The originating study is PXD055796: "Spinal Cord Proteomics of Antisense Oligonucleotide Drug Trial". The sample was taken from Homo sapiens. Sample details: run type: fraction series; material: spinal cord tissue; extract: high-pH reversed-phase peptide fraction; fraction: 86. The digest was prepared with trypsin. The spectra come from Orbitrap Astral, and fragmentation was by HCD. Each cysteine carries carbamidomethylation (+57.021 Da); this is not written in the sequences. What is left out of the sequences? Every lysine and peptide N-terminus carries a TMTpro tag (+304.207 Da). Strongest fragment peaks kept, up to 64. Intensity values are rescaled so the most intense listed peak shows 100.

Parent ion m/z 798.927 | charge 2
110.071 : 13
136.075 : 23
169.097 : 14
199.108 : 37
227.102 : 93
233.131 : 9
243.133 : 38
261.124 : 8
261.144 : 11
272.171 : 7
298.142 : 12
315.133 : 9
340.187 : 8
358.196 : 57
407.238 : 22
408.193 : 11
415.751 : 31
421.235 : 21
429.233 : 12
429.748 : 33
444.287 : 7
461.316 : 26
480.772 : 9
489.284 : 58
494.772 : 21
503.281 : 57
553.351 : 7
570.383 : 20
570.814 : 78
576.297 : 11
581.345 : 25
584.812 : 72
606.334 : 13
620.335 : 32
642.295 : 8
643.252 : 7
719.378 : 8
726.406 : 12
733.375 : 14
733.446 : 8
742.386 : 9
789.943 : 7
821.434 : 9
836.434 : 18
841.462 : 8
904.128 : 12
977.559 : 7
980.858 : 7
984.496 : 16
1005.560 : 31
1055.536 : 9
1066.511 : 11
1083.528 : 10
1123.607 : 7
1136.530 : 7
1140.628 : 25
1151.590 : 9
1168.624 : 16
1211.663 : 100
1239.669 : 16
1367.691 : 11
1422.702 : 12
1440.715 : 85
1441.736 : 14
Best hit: RHPYFYAPEL (99%)
Chemical formula: C71[13C]7H110N16[15N]2O18; Matched intensity: 48%; Cleavages seen: 6 of 9; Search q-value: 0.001; Precursor neutral mass: 1595.839 Da; Cleavage: one end was not made by the enzyme
Peaks accounted for:
m/z 110.071: imm. H
m/z 136.075: imm. Y
m/z 243.133: y2-H2O
m/z 261.144: y2
m/z 298.142: APE internal
m/z 340.187: y3-H2O
m/z 358.196: y3
m/z 408.193: PYF internal
m/z 429.233: y4
m/z 461.316: b1
m/z 494.772: b5-NH3++
m/z 503.281: b5++
m/z 570.383: a2
m/z 576.297: b6-NH3++
m/z 581.345: b2-NH3
m/z 584.812: b6++
m/z 620.335: b7++
m/z 733.375: b9++
m/z 841.462: b4-NH3
m/z 977.559: a5
m/z 1005.560: b5
m/z 1136.530: y9
m/z 1140.628: a6
m/z 1151.590: b6-NH3
m/z 1168.624: b6
m/z 1211.663: a7
m/z 1239.669: b7